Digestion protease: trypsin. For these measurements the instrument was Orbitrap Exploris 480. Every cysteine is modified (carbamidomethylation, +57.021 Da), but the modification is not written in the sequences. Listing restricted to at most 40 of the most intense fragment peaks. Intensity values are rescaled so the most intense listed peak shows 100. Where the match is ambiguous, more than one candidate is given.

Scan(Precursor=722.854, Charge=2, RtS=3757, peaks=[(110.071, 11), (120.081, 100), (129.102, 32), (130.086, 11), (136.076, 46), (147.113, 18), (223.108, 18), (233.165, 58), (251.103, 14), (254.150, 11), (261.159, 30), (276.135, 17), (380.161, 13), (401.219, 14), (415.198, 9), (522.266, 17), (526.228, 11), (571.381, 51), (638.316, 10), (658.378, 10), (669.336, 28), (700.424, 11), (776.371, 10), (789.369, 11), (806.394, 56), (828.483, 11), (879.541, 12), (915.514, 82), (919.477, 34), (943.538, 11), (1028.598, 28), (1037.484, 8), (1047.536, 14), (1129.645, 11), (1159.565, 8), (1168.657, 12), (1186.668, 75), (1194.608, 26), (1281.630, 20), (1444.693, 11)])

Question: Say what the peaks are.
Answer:
* 147.113 = y1 +K
* 522.266 = y4 +NFN
* 669.336 = y5 +F
* 806.394 = y6 +H
* 919.477 = y7 +I
* 1047.536 = y8 +Q
* 1194.608 = y9 +F
* 1281.630 = y10 +S
* 251.103 = b2 +YS
* 526.228 = b4 +FQ
* 776.371 = b6 +IH
* 1037.484 = b8 +FN
* 129.102 = y1-H2O
* 130.086 = y1-NH3
* 789.369 = y6-NH3
* 380.161 = b3-H2O
* 223.108 = a2
* 1444.693 = parent
* 276.135 = internal FQ
* 110.071 = imm H
* 120.081 = imm F
* 136.076 = imm Y

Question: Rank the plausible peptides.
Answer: YSFQIHFNFNK
Match confidence: confident

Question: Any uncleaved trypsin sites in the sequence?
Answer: It has none.

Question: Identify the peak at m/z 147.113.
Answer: The identity of the m/z 147.113 peak is y1: the last residue (K), charge 1+.

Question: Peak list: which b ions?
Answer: b2, b4, b6 and b8.